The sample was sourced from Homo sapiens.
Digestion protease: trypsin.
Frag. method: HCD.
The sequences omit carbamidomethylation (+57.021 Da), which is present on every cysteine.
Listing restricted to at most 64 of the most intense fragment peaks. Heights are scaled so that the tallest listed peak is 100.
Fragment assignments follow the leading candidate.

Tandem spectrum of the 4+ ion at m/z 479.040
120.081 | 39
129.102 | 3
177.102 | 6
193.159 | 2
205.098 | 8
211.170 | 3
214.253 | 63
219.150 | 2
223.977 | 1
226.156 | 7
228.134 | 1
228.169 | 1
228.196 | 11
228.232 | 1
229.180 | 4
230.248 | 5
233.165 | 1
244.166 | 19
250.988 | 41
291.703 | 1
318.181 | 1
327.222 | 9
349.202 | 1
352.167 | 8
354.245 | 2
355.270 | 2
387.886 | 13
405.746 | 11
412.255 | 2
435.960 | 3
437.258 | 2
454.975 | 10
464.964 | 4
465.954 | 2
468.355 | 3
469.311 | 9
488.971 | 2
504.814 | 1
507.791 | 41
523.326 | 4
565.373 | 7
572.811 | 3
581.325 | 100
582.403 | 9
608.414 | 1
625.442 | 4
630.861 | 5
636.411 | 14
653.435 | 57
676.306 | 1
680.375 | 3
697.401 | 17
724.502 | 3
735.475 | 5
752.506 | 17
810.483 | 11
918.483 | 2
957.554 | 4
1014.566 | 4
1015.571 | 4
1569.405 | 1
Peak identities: 244.17 (y2), 469.31 (y4), 697.40 (y6), 349.20 (y6^2+), 810.48 (y7), 405.75 (y7^2+), 957.55 (y8), 1014.57 (y9), 507.79 (y9^2+), 581.33 (y10^2+), 387.89 (y10^3+), 630.86 (y11^2+), 355.27 (b3), 468.36 (b4), 582.40 (b5), 291.70 (b5^2+), 653.44 (b6), 327.22 (b6^2+), 752.51 (b7), 129.10 (y1-H2O), 226.16 (y2-H2O), 680.38 (y6-NH3), 572.81 (y10-NH3^2+), 565.37 (b5-NH3), 636.41 (b6-NH3), 735.48 (b7-NH3), 625.44 (a6), 177.10 (internal-FG-CO), 205.10 (internal-FG), 228.13 (internal-LN), 318.18 (internal-AVF), 352.17 (internal-FGF), 412.26 (internal-ILNA), 120.08 (imm F), 1015.57 (y9 13C)
Plausible peptides:
* KIILNAVFGFINNPKPK	99%
Modified residues: none
Chemical formula: C92H149N23O21
Intensity explained: 72%
Cleavages seen: 11 of 16
Precursor neutral mass: 1912.131 Da